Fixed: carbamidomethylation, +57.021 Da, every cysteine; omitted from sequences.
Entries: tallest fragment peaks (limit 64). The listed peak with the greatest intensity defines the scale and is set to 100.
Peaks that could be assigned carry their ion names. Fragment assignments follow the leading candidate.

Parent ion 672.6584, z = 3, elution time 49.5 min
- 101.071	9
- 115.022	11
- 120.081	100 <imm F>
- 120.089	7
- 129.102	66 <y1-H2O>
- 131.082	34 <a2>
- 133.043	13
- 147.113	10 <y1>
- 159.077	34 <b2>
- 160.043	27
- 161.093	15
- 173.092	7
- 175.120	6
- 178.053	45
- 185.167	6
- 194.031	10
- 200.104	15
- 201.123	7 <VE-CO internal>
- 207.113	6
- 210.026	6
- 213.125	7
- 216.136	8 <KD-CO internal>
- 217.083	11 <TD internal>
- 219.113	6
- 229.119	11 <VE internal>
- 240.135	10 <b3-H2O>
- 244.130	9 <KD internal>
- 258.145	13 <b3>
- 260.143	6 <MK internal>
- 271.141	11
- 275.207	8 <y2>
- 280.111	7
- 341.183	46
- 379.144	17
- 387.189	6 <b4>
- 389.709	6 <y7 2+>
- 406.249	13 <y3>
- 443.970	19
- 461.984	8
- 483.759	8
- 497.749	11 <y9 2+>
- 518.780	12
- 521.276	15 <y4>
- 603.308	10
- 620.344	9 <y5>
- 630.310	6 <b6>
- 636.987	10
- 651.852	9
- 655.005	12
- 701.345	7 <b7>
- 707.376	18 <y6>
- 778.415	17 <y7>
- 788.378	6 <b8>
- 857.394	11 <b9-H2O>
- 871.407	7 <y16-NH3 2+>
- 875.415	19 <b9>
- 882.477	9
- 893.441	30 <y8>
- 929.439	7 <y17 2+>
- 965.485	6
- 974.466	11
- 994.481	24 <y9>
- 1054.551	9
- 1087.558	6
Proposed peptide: SAVEKDASSFTDASVDMKK
Confidence: 99%
PTMs: none; Formula: C84H138N22O33S; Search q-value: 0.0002; Protein's organism: Marchantia polymorpha; Neutral mass: 2014.953 Da

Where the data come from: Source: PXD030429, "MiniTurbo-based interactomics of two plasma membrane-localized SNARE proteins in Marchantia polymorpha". The origin of the sample is Marchantia polymorpha. The digesting enzyme was trypsin. The fragmentation method was HCD, and the measurements were made on Q Exactive.